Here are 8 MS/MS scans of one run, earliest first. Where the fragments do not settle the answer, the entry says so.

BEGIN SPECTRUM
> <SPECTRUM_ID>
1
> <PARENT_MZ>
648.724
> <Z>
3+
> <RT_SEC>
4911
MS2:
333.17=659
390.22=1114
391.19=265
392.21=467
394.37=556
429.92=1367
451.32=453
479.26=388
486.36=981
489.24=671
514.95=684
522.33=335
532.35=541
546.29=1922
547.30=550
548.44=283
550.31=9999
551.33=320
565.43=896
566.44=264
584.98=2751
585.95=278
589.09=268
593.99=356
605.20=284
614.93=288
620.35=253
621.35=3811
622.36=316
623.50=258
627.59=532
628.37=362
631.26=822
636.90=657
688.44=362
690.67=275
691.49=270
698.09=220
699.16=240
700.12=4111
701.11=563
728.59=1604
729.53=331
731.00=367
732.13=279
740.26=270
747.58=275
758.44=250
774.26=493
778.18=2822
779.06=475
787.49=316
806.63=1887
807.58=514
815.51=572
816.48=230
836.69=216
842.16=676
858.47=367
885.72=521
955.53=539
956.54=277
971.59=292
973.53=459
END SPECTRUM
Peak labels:
m/z 333.17: y(3)
m/z 390.22: y(4)
m/z 391.19: y(4) iso1
m/z 429.92: b(7)²⁺
m/z 486.36: b(8)²⁺
m/z 532.35: a(3)
m/z 546.29: y(6)
m/z 547.30: y(6) iso1
m/z 565.43: b(10)²⁺
m/z 584.98: b(11)-H2O²⁺
m/z 688.44: b(5)
m/z 700.12: b(13)²⁺
m/z 728.59: y(17)²⁺ or b(14)²⁺
m/z 758.44: y(8)
m/z 778.18: b(15)²⁺
m/z 787.49: b(6)
m/z 806.63: b(16)²⁺
m/z 815.51: y(9)
m/z 816.48: y(9) iso1
m/z 858.47: b(7)
m/z 971.59: b(8)
m/z 973.53: y(11)
Matches:
* (+304.21)-LAAGAVALGTGLVGVGASR [99%]
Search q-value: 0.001
Stretches of unproven order: L1-A5, G9-T10, L12-V13, G14-V15, A17-R19

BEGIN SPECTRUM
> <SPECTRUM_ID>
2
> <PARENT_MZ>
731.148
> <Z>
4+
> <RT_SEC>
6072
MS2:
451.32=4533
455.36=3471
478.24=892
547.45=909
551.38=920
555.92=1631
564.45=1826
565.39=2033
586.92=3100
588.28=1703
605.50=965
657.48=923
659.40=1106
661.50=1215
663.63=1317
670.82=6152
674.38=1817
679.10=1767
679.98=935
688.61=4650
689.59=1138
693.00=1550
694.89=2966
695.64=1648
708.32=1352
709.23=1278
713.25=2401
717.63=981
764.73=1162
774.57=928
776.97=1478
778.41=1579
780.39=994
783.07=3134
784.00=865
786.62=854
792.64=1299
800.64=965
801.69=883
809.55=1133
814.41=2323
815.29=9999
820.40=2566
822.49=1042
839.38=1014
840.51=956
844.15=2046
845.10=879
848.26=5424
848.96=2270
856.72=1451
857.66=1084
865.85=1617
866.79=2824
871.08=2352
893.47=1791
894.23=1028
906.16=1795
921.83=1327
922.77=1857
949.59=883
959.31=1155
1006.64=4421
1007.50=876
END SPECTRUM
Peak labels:
m/z 451.32: y(1)
m/z 565.39: y(2)
m/z 783.07: b(12)²⁺
m/z 792.64: y(11)²⁺
m/z 820.40: b(5)
m/z 856.72: b(13)²⁺
m/z 906.16: b(14)²⁺
Matches:
* (+304.21)-VEGTEPTTAFNLFVGNLNFNK(+304.21) at M+1 [40%]

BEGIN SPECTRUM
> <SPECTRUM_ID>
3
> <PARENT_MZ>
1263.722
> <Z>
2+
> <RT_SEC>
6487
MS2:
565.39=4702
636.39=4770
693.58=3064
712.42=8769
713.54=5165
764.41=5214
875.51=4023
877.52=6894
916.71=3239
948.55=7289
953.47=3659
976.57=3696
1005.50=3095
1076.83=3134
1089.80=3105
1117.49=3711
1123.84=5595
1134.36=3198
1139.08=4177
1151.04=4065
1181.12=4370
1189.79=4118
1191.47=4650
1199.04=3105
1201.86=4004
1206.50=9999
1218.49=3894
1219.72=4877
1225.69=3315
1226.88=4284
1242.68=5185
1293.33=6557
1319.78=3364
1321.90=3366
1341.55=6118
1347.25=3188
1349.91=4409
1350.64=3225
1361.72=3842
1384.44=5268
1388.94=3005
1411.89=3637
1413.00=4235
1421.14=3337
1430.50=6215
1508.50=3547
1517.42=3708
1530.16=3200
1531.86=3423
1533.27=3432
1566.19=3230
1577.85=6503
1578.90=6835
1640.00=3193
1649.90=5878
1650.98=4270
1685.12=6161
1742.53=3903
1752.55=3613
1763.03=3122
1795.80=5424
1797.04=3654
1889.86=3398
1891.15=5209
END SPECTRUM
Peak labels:
m/z 565.39: b(2)
m/z 636.39: b(3)
m/z 712.42: y(6)
m/z 713.54: y(6) iso1
m/z 764.41: b(5)
m/z 875.51: y(7)
m/z 877.52: b(6)
m/z 948.55: b(7)
m/z 976.57: y(8)
m/z 1005.50: b(8)
m/z 1531.86: b(14)-H2O
m/z 1577.85: y(15)
m/z 1578.90: y(15) iso1
Matches:
* (+304.21)-LFAGALAGTTAASLTYPLDLVR at M+1 [99%]
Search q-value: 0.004
Stretches of unproven order: L1-F2, G4-A5, T9-L14, P17-R22

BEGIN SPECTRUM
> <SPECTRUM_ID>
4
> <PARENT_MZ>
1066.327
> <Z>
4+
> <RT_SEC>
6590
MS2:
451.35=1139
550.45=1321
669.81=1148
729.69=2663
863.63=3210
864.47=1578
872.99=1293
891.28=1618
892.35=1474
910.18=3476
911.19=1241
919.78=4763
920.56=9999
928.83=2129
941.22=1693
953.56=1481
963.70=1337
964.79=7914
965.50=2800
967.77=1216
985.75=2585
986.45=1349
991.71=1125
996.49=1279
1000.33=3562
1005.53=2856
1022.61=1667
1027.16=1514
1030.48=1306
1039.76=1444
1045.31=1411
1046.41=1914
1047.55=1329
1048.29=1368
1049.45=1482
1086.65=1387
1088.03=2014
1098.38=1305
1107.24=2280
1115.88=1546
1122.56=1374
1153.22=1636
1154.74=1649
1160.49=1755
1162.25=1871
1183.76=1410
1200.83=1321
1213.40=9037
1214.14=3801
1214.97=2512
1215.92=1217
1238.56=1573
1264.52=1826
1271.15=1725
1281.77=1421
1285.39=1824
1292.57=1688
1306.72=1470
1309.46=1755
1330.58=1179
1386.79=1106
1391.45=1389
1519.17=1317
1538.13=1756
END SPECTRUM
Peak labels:
m/z 451.35: y(1)
m/z 986.45: y(6)
m/z 1005.53: b(7)
m/z 1154.74: y(8)
m/z 1213.40: y(20)²⁺
m/z 1306.72: y(22)²⁺
Matches:
* (+304.21)-AASLMNIPSTSSWSVPPPLTSVFTM(+15.99)PSPAPEVPLK(+304.21) at M+1 [90%]
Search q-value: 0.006
Stretches of unproven order: A1-I7, P8-W13, S14-V15, P16-S27, P28-A29, P30-L34

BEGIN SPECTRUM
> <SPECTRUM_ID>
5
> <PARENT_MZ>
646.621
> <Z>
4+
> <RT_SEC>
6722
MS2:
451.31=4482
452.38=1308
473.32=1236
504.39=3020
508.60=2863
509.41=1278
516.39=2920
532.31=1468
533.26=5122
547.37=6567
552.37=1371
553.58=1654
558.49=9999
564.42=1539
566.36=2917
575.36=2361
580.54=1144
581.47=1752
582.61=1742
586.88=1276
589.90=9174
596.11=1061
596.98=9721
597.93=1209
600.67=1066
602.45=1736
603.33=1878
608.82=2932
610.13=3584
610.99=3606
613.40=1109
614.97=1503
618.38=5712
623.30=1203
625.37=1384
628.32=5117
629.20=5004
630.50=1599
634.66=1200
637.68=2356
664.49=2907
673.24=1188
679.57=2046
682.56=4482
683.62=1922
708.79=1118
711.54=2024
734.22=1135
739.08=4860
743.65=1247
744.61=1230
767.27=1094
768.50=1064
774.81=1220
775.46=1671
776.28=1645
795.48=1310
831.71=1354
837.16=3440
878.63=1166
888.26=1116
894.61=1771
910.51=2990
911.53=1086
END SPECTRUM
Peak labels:
m/z 451.31: y(1)
m/z 452.38: y(1) iso1
m/z 558.49: y(12)³⁺ or y(7)²⁺
m/z 566.36: y(2)
m/z 596.98: y(13)³⁺
m/z 608.82: y(8)²⁺
m/z 664.49: b(3)
m/z 682.56: y(9)²⁺
m/z 739.08: y(10)²⁺
m/z 795.48: b(4)
m/z 837.16: y(12)²⁺
m/z 888.26: b(13)²⁺
m/z 894.61: y(13)²⁺
m/z 910.51: b(5)
m/z 911.53: b(5) iso1
Matches:
* (+304.21)-VFLMDPVIFTVAHLEDK(+304.21) at M+1 [99%]
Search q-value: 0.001
Stretches of unproven order: V1-L3, P6-V7, T10-H13, L14-E15

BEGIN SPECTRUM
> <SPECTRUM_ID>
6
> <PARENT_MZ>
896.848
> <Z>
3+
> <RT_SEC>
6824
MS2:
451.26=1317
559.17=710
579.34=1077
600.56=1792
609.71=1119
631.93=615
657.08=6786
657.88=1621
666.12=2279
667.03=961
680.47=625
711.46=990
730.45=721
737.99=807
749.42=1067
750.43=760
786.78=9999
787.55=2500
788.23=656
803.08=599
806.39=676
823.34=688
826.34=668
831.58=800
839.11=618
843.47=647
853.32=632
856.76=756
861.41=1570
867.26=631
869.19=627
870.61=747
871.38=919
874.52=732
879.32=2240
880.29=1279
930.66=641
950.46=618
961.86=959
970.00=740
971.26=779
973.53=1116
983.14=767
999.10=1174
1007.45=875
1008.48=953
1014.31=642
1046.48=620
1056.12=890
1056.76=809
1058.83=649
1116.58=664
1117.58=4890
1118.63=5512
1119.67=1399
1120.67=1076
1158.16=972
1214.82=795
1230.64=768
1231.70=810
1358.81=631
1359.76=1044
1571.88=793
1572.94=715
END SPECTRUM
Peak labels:
m/z 579.34: y(5)
m/z 666.12: b(10)²⁺
m/z 749.42: y(7)
m/z 786.78: b(12)²⁺ or y(15)²⁺
m/z 861.41: b(14)-H2O²⁺
m/z 870.61: b(14)²⁺
m/z 874.52: b(6)
m/z 999.10: b(17)²⁺
m/z 1116.58: b(8)
m/z 1117.58: y(11)
m/z 1230.64: y(12)
m/z 1358.81: y(13)
m/z 1571.88: b(12)
Matches:
* (+304.21)-NPSSLALETIQIPASLGLGFISR [90%]
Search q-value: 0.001
Stretches of unproven order: N1-A6, L7-E8, T9-I10, P13-A14, S15-L16, G19-R23

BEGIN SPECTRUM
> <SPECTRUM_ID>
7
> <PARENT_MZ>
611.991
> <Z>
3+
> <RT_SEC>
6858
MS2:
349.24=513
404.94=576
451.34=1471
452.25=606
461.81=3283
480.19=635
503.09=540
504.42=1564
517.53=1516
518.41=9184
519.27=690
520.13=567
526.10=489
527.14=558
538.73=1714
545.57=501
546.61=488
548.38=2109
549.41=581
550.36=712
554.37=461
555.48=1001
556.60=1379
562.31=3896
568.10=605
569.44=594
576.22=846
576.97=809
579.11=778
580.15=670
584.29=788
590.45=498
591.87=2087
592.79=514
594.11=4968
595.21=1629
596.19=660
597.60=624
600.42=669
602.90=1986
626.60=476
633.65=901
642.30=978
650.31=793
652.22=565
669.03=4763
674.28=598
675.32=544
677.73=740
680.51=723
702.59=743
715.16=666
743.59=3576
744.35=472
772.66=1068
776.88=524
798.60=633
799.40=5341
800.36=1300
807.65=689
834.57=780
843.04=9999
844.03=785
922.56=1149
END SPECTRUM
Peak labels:
m/z 349.24: y(3)
m/z 480.19: y(4)
m/z 517.53: b(2)
m/z 518.41: b(6)²⁺
m/z 591.87: b(7)²⁺
m/z 633.65: b(8)-H2O²⁺
m/z 642.30: b(8)²⁺
m/z 652.22: y(6)
m/z 669.03: b(9)-H2O²⁺
m/z 680.51: b(3)
m/z 743.59: b(10)²⁺
m/z 799.40: y(7)
m/z 800.36: y(7) iso1
m/z 843.04: b(12)²⁺
m/z 922.56: b(5)
Matches:
* (+304.21)-LVYQNIFTAMQAM [90%]
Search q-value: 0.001
Stretches of unproven order: L1-V2, Q4-N5, Q11-A12

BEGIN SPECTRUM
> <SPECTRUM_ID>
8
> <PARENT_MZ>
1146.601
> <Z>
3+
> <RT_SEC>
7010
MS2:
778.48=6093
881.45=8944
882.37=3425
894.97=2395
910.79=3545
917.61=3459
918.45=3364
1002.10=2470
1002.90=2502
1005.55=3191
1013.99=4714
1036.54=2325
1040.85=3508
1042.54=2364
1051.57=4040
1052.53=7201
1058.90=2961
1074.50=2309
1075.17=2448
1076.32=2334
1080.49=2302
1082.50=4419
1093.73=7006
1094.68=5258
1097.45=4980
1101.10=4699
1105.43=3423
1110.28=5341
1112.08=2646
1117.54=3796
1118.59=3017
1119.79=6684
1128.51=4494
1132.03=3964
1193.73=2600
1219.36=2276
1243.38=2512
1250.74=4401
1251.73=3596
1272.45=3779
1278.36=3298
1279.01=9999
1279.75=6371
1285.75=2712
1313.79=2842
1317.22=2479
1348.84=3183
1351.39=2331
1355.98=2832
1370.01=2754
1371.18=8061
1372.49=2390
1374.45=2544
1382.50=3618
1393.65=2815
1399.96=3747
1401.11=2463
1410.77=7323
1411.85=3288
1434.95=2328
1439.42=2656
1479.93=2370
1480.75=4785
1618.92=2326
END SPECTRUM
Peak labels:
m/z 1013.99: y(14)²⁺
m/z 1052.53: b(7)
m/z 1117.54: y(6)
m/z 1118.59: y(6) iso1
m/z 1250.74: b(9)
m/z 1251.73: b(9) iso1
m/z 1355.98: b(21)²⁺
m/z 1410.77: b(10)
m/z 1411.85: b(10) iso1
Matches:
* (+304.21)-LDFSTALVVC(+57.02)PLNTALNWM(+15.99)NEFEK(+304.21) at M+1 [50%]

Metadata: Biological source: Homo sapiens. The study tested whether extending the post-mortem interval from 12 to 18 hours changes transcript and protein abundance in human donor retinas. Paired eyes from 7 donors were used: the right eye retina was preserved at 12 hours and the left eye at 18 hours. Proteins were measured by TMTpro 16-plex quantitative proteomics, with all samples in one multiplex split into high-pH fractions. Sample conditions: material: retina (macular punch inferior to fovea); mixed in multiplex: post-mortem interval 12 h and 18 h, 7 donors; fraction: high pH fraction 35% acetonitrile. Proteolytic enzyme: trypsin. MS2 spectra: CID, acquired on Orbitrap Eclipse. MS2 resolution: low (0.5 m/z tolerance).